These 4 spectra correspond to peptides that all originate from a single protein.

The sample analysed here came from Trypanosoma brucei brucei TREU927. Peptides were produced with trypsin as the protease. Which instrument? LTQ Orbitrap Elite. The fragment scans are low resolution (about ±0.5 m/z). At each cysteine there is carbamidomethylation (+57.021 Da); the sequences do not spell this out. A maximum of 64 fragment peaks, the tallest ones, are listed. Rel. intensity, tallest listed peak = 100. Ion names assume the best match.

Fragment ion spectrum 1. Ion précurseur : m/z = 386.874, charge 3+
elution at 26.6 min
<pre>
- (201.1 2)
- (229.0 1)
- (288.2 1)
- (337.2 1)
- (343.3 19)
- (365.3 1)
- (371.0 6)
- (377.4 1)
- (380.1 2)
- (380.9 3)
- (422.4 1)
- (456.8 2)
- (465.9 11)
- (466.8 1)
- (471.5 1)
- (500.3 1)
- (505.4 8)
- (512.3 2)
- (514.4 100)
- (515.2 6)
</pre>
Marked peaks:
514.4 y9(2+)
343.3 y9(3+)
465.9 y8(2+)
505.4 y9-H2O(2+)
456.8 y8-H2O(2+)
512.3 y4
Peptide: MPSALFSHIR
Assignment confidence: near certain
Also possible: none in contention

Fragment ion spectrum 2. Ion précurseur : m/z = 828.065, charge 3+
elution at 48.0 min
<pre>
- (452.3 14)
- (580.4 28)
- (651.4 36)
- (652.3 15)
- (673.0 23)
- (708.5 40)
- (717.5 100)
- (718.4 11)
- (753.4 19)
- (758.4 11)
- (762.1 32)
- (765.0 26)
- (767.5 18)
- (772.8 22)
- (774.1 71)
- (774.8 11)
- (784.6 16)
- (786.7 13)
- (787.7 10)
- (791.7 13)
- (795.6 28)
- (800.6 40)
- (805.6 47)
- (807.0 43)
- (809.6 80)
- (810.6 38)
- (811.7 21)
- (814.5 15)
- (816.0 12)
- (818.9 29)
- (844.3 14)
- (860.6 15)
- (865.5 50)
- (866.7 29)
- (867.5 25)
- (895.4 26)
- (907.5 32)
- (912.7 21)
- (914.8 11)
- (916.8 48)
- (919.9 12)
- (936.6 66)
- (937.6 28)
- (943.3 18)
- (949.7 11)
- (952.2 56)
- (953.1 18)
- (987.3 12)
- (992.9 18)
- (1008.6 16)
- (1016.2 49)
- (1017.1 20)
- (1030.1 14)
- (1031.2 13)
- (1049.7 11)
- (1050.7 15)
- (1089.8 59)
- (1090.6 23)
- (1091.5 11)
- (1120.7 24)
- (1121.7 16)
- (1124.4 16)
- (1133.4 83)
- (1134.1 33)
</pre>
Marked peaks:
717.5 b16(2+)
1133.4 b24(2+)
809.6 b18(2+)
774.1 b17(2+)
936.6 y9
1089.8 b23(2+)
952.2 b21(2+)
865.5 y8
1016.2 b22(2+)
916.8 b20(2+)
708.5 b16-H2O(2+) or b7
800.6 b18-H2O(2+)
651.4 y6
866.7 y8 isotope
580.4 y5
937.6 y9 isotope
765.0 b17-H2O(2+)
1120.7 y11
673.0 b15-H2O(2+)
1121.7 y11 isotope
652.3 y6 isotope
452.3 y4
1049.7 y10
Peptide: HPDGTAEGPAGVDSAAIADVAQFSAK
Assignment confidence: near certain
Also possible: none in contention

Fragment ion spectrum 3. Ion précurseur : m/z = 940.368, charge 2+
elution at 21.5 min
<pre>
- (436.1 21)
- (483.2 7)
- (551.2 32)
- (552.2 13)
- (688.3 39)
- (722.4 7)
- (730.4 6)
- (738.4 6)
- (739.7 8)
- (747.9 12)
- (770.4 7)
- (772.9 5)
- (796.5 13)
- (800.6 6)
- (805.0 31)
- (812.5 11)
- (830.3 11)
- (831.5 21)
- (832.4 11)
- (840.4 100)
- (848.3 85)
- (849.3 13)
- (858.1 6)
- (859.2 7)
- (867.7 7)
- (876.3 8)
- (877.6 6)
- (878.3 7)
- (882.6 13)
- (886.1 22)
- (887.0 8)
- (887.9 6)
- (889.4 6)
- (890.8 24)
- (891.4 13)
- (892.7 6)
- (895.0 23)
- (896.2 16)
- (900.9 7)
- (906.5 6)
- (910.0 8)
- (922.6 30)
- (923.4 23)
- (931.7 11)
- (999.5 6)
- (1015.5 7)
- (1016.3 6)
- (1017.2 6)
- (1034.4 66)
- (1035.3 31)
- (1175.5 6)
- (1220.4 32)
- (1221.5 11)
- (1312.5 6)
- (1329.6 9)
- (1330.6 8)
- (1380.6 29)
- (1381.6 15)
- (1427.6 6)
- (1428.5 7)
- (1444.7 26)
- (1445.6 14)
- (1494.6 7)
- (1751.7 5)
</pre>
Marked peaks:
840.4 y12(2+)
848.3 y6
1034.4 y7
688.3 y5
1220.4 y8
551.2 y4
805.0 y11(2+)
1035.3 y7 isotope
1380.6 y9
1444.7 b11
890.8 y13(2+)
831.5 y12-H2O(2+)
436.1 y3
1381.6 y9 isotope
1445.6 b11 isotope
849.3 y6 isotope
552.2 y4 isotope
747.9 y10(2+)
931.7 parent-H2O(2+)
830.3 y6-H2O
1221.5 y8 isotope
1329.6 b10
1330.6 b10 isotope
1494.6 y10
483.2 b5-NH3
1015.5 b8-NH3
1428.5 b11-NH3 isotope
1427.6 b11-NH3
1312.5 b10-NH3
1175.5 b9-NH3
Peptide: VTANNCWWCHDCEK
Assignment confidence: near certain
Also possible: none in contention

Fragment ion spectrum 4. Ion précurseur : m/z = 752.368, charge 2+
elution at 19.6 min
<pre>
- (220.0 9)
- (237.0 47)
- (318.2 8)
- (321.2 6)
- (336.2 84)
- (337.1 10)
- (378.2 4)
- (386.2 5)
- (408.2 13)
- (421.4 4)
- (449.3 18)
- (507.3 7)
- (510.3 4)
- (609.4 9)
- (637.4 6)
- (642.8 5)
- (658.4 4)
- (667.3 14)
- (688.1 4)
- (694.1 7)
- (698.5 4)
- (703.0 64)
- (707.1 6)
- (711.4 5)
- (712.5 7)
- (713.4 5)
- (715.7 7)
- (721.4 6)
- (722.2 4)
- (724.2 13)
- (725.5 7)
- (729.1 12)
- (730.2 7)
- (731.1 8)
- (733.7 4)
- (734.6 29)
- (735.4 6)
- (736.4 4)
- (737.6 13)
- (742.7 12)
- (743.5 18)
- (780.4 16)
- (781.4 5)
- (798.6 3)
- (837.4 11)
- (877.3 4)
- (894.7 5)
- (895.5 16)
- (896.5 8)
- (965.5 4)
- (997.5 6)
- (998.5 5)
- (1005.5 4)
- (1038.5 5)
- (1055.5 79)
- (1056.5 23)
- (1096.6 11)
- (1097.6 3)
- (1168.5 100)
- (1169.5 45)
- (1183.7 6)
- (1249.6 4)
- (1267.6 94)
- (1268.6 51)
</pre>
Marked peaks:
1168.5 y10
1267.6 y11
336.2 b3
1055.5 y9
703.0 y12(2+)
1268.6 y11 isotope
237.0 b2
1169.5 y10 isotope
1056.5 y9 isotope
743.5 parent-H2O(2+)
449.3 b4
895.5 y8
780.4 y7
667.3 y6
408.2 y4
724.2 b6
1096.6 b9
837.4 b7
609.4 b5
318.2 b3-H2O
896.5 y8 isotope
507.3 y5
997.5 b8
321.2 y3
1183.7 b10
781.4 y7 isotope
421.4 a4
1249.6 y11-H2O
1097.6 b9 isotope
Peptide: VHVICDLCVSSSK
Assignment confidence: near certain
Also possible: none in contention

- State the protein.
  REH2-associated factor 1 (H2F1, Q585P3).

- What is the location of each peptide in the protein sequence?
  HPDGTAEGPAGVDSAAIADVAQFSAK (249-274), VHVICDLCVSSSK (284-296), MPSALFSHIR (300-309), VTANNCWWCHDCEK (370-383).

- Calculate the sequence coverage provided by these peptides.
  Out of 524 residues, 63; that is 12%.